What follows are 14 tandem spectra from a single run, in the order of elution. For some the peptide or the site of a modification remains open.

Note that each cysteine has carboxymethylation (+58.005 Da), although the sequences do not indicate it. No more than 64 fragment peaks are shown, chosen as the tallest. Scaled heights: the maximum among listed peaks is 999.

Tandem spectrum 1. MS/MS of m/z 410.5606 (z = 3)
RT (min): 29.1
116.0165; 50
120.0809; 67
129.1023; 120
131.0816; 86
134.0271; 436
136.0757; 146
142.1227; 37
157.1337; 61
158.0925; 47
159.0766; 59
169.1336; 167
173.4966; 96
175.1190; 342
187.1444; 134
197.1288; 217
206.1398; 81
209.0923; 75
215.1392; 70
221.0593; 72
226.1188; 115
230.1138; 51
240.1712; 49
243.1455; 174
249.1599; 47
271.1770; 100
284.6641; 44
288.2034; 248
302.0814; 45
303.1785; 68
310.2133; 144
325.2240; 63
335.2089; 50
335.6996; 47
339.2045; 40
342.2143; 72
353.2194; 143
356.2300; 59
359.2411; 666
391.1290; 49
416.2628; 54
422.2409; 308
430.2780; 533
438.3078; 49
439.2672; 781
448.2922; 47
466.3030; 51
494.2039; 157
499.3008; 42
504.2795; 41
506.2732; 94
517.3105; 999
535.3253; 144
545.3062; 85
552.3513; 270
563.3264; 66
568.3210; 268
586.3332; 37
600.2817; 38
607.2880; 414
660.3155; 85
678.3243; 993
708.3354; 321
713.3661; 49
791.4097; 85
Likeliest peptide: NKPVICSAAIR
Certainty: near certain, 99%
Matched peaks: 175.1190 y1+ | 288.2034 y2+ | 359.2411 y3+ | 430.2780 y4+ | 517.3105 y5+ | 678.3243 y6+ | 791.4097 y7+ | 243.1455 b2+ | 439.2672 b4+ | 552.3513 b5+ | 713.3661 b6+ | 158.0925 y1-NH3+ | 271.1770 y2-NH3+ | 342.2143 y3-NH3+ | 499.3008 y5-H2O+ | 660.3155 y6-H2O+ | 226.1188 b2-NH3+ | 422.2409 b4-NH3+ | 535.3253 b5-NH3+ | 131.0816 internal-SA-CO | 159.0766 internal-SA | 169.1336 internal-PV-CO | 197.1288 internal-PV | 230.1138 internal-SAA | 310.2133 internal-PVI | 325.2240 internal-KPV | 391.1290 internal-CSAA | 438.3078 internal-KPVI

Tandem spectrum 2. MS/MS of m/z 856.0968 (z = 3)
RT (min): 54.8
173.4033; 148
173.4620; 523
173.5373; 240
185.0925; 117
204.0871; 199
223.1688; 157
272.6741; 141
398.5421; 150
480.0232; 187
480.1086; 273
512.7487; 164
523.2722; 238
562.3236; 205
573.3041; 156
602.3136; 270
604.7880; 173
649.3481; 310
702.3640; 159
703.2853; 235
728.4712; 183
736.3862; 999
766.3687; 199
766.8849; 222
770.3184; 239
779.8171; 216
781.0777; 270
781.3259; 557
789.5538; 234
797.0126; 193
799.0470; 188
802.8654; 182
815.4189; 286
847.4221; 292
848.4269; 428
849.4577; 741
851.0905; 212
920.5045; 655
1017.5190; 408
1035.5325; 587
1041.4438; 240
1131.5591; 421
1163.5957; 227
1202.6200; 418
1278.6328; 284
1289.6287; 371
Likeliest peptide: VLFRPSDTTNASNQDALSSNTSLK
Certainty: very likely, 90%
Matched peaks: 562.3236 y5+ | 649.3481 y6+ | 736.3862 y7+ | 849.4577 y8+ | 920.5045 y9+ | 1035.5325 y10+ | 1163.5957 y11+ | 1017.5190 b9+ | 1131.5591 b10+ | 1202.6200 b11+ | 1289.6287 b12+ | 766.3687 b14++ | 573.3041 y11-H2O++ | 185.0925 internal-PS

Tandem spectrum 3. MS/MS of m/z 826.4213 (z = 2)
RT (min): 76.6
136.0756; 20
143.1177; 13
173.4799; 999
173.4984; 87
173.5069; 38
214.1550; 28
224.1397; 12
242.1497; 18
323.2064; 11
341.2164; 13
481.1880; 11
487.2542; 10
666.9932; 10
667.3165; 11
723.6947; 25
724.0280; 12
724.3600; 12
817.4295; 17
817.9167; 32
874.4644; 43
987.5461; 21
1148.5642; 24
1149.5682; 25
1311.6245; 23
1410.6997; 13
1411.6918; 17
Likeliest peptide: QIVYCIGGENLSVAK
Certainty: very likely, 90%
Matched peaks: 817.4295 y8+ | 874.4644 y9+ | 987.5461 y10+ | 1148.5642 y11+ | 1311.6245 y12+ | 1410.6997 y13+ | 242.1497 b2+ | 341.2164 b3+ | 224.1397 b2-H2O+ | 323.2064 b3-H2O+ | 487.2542 b4-NH3+ | 214.1550 a2+ | 817.9167 p-NH3++ | 136.0756 imm. Y | 1149.5682 y11+ isotope | 1411.6918 y13+ isotope

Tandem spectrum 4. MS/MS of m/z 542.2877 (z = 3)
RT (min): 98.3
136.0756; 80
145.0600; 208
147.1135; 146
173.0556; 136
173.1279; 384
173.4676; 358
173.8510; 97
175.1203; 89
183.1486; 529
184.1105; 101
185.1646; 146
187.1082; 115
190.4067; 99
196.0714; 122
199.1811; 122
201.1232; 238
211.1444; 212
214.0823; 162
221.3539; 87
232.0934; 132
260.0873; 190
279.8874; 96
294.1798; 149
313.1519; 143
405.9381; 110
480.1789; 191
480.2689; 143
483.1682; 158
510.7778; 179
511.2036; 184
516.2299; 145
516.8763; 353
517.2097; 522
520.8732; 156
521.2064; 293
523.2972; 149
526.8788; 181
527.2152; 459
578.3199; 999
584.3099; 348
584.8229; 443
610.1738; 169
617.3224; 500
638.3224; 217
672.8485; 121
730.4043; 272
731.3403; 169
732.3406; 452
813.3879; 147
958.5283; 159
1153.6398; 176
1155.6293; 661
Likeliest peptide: DGSPIPTNIIWHFK
Certainty: near certain, 99%
Matched peaks: 147.1135 y1+ | 294.1798 y2+ | 617.3224 y4+ | 730.4043 y5+ | 1155.6293 y9+ | 578.3199 y9++ | 173.0556 b2+ | 260.0873 b3+ | 145.0600 a2+ | 232.0934 a3+ | 313.1519 internal-PTN

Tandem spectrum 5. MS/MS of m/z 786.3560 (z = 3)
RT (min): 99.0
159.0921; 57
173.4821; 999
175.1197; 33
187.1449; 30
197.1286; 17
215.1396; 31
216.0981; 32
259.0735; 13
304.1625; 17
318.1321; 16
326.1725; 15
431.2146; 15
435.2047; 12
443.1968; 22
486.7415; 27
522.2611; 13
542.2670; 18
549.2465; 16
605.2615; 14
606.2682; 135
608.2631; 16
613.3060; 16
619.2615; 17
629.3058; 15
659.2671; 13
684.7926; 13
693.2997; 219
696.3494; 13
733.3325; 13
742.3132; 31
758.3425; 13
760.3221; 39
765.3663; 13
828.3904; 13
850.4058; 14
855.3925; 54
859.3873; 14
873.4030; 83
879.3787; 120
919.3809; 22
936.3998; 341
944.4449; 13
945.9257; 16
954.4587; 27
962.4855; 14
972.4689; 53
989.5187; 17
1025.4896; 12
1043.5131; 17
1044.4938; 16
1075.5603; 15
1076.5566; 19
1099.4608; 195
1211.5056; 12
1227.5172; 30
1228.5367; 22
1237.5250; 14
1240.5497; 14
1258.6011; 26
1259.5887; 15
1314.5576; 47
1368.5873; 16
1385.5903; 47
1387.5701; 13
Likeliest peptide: LTESPCALVASQYGWSGNMER
Certainty: near certain, 99%
Matched peaks: 175.1197 y1+ | 304.1625 y2+ | 435.2047 y3+ | 549.2465 y4+ | 606.2682 y5+ | 693.2997 y6+ | 879.3787 y7+ | 936.3998 y8+ | 1099.4608 y9+ | 1227.5172 y10+ | 1314.5576 y11+ | 1385.5903 y12+ | 215.1396 b2+ | 431.2146 b4+ | 760.3221 b7+ | 873.4030 b8+ | 972.4689 b9+ | 1043.5131 b10+ | 1258.6011 b12+ | 919.3809 y8-NH3+ | 605.2615 y10-H2O++ | 684.7926 y12-NH3++ | 197.1286 b2-H2O+ | 326.1725 b3-H2O+ | 742.3132 b7-H2O+ | 855.3925 b8-H2O+ | 954.4587 b9-H2O+ | 1025.4896 b10-H2O+ | 187.1449 a2+ | 216.0981 internal-SQ | 259.0735 internal-PC | 318.1321 internal-TES | 443.1968 internal-PCAL | 542.2670 internal-PCALV | 613.3060 internal-PCALVA | 159.0921 imm. W

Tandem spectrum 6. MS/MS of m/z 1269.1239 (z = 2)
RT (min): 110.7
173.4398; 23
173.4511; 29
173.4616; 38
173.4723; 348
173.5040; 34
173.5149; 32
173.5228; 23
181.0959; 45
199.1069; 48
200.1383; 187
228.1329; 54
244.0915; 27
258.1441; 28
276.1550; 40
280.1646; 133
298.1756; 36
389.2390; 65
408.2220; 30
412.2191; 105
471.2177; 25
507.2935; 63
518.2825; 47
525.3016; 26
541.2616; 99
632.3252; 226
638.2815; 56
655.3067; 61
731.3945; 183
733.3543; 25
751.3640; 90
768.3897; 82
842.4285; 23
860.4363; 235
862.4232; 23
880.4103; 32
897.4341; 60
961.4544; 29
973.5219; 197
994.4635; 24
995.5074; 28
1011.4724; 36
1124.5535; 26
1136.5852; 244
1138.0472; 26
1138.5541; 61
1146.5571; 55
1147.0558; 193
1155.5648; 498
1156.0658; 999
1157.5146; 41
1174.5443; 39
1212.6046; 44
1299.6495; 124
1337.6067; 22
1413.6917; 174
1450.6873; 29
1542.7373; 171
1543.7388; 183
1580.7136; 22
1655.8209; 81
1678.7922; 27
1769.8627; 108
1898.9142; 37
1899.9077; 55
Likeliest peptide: NIPTVNENLENYYLEVNELEK
Certainty: near certain, 99%
Matched peaks: 276.1550 y2+ | 389.2390 y3+ | 518.2825 y4+ | 632.3252 y5+ | 731.3945 y6+ | 860.4363 y7+ | 973.5219 y8+ | 1136.5852 y9+ | 1299.6495 y10+ | 1413.6917 y11+ | 1542.7373 y12+ | 1655.8209 y13+ | 1769.8627 y14+ | 1898.9142 y15+ | 1155.5648 y19++ | 228.1329 b2+ | 525.3016 b5+ | 768.3897 b7+ | 1124.5535 b10+ | 258.1441 y2-H2O+ | 842.4285 y7-H2O+ | 1146.5571 y19-H2O++ | 1147.0558 y19-NH3++ | 408.2220 b4-H2O+ | 507.2935 b5-H2O+ | 751.3640 b7-NH3+ | 200.1383 a2+ | 181.0959 internal-PT-H2O | 199.1069 internal-PT | 244.0915 internal-NE | 280.1646 internal-PTV-H2O | 298.1756 internal-PTV | 412.2191 internal-PTVN | 471.2177 internal-NENL | 541.2616 internal-PTVNE | 655.3067 internal-PTVNEN | 1156.0658 y19++ isotope | 1543.7388 y12+ isotope | 1899.9077 y15+ isotope

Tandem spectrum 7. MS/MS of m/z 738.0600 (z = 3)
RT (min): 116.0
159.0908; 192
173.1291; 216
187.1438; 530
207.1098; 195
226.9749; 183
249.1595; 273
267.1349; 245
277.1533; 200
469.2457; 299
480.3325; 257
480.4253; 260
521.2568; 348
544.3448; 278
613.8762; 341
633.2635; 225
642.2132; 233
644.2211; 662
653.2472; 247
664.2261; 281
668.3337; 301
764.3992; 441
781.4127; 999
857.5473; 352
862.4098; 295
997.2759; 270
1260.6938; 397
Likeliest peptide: IYGYPIGIIGNNGVLFSESAK
Certainty: very likely, 90%
Matched peaks: 521.2568 y5+ | 668.3337 y6+ | 781.4127 y7+ | 469.2457 y9++ | 277.1533 b2+ | 764.3992 b7+ | 249.1595 a2+

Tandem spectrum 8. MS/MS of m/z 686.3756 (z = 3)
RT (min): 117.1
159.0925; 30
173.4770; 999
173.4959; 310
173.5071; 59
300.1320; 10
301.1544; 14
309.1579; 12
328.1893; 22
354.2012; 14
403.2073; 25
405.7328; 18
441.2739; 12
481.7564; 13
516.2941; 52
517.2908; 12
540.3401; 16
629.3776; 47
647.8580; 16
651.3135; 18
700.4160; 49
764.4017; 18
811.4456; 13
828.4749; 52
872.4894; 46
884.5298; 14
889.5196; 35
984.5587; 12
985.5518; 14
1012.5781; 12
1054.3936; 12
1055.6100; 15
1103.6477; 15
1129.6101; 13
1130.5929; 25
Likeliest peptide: LDVLVNNAYAGVQAIINNR
Certainty: near certain, 99%
Matched peaks: 403.2073 y3+ | 516.2941 y4+ | 629.3776 y5+ | 700.4160 y6+ | 828.4749 y7+ | 984.5587 y9+ | 1055.6100 y10+ | 328.1893 b3+ | 441.2739 b4+ | 540.3401 b5+ | 1130.5929 b11+ | 811.4456 y7-NH3+

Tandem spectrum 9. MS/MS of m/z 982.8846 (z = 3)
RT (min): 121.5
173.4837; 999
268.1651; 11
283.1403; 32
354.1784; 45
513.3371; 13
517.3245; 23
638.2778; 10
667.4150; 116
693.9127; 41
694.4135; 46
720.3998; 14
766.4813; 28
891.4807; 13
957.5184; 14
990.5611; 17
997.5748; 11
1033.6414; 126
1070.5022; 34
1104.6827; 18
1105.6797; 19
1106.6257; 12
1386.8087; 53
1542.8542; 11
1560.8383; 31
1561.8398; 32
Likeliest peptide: GPPPSGIATLVSGIAGGGAPGQAPGIVPGPGLVK
Certainty: toss-up, 60%
Matched peaks: 513.3371 y5+ | 667.4150 y7+ | 766.4813 y8+ | 1033.6414 y11+ | 517.3245 y11++ | 1104.6827 y12+ | 1386.8087 y15+ | 693.9127 y15++ | 990.5611 b11+ | 1560.8383 b19+ | 268.1651 internal-PGI | 283.1403 internal-PGQ | 354.1784 internal-APGQ | 694.4135 y15++ isotope | 1105.6797 y12+ isotope | 1561.8398 b19+ isotope

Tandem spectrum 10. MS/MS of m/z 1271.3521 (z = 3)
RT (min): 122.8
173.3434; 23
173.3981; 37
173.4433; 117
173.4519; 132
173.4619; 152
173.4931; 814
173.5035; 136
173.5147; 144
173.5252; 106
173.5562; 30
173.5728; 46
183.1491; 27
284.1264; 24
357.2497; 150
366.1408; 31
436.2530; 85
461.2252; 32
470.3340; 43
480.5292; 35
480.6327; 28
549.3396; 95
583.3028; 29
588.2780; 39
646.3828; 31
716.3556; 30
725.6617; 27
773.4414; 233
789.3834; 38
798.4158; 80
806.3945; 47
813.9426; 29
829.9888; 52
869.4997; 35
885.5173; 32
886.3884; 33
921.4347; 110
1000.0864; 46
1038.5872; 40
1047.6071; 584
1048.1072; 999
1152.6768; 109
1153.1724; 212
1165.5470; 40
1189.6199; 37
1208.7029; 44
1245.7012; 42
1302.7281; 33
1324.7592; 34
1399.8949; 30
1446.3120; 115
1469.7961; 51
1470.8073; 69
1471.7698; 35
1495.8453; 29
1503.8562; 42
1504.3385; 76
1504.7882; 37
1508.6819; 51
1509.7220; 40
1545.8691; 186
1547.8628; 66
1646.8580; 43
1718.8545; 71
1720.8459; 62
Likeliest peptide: LSSSFGNLDPFGTGQPLPPLQIPQQTAQHSVVLPLK
Certainty: very likely, 90%
Matched peaks: 357.2497 y3+ | 470.3340 y4+ | 1545.8691 y14+ | 773.4414 y14++ | 829.9888 y15++ | 1047.6071 y19++ | 1152.6768 y21++ | 1446.3120 y27++ | 806.3945 b8+ | 921.4347 b9+ | 1165.5470 b11+ | 1508.6819 b15+ | 1718.8545 b17+ | 1302.7281 y12-H2O+ | 1038.5872 y19-H2O++ | 789.3834 b8-NH3+ | 436.2530 internal-QPLP | 549.3396 internal-PPLQI | 588.2780 internal-PFGTGQ | 1048.1072 y19++ isotope | 1153.1724 y21++ isotope

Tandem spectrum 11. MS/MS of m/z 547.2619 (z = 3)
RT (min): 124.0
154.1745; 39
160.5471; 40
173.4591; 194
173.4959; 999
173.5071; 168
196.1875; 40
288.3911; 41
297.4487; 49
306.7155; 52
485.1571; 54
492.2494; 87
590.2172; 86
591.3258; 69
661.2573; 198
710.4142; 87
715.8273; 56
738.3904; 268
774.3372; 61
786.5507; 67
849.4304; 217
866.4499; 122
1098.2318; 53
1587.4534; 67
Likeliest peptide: CGEEIAIQFVDMVK
Certainty: very likely, 90%
Matched peaks: 492.2494 y4+ | 591.3258 y5+ | 738.3904 y6+ | 866.4499 y7+ | 590.2172 b5+ | 661.2573 b6+ | 774.3372 b7+ | 849.4304 y7-NH3+

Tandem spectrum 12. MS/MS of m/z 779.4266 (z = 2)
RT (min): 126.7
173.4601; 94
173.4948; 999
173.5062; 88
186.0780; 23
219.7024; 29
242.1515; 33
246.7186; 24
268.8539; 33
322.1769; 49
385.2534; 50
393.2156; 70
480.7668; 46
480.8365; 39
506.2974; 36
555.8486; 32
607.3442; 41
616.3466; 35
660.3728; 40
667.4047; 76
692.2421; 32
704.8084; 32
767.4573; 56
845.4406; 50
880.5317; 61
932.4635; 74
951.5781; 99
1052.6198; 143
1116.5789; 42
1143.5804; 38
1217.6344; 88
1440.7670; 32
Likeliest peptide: LAGVTALSCWLPLR
Certainty: very likely, 90%
Matched peaks: 385.2534 y3+ | 845.4406 y6+ | 932.4635 y7+ | 1116.5789 y9+ | 1217.6344 y10+ | 242.1515 b3+ | 667.4047 y5-NH3+

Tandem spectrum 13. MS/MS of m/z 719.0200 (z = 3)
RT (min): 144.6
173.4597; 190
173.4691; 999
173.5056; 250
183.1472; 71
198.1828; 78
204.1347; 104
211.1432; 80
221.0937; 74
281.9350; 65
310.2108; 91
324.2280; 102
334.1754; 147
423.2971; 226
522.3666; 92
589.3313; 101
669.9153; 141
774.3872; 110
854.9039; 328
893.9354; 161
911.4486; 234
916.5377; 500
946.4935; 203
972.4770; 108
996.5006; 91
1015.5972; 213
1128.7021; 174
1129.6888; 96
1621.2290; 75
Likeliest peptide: YGIICMEDLIHEIYTVGK
Certainty: very likely, 90%
Matched peaks: 204.1347 y2+ | 946.4935 y8+ | 774.3872 y13++ | 854.9039 y14++ | 911.4486 y15++ | 996.5006 y17++ | 221.0937 b2+ | 334.1754 b3+

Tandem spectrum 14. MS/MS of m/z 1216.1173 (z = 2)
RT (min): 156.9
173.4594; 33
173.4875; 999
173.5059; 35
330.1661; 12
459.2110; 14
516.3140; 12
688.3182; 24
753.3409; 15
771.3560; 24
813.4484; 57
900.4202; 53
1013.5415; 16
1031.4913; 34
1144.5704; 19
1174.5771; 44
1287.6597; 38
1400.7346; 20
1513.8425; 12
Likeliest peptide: [Acetyl]-SSIEQTTEILLCLSPAEAANLK
Certainty: very likely, 90%
Matched peaks: 516.3140 y5+ | 813.4484 y8+ | 1174.5771 y11+ | 1287.6597 y12+ | 1400.7346 y13+ | 1513.8425 y14+ | 330.1661 b3+ | 459.2110 b4+ | 688.3182 b6+ | 1031.4913 b9+ | 1144.5704 b10+ | 771.3560 b7-H2O+

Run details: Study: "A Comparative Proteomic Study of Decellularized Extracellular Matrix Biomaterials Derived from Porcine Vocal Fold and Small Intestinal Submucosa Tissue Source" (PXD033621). The material is from Sus scrofa. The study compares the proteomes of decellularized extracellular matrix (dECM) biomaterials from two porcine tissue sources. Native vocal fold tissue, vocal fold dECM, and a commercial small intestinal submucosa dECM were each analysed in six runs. Experimental condition: material: vocal fold; treatment: decellularized. Digestion: trypsin. Measurements were performed with Orbitrap Fusion as the instrument.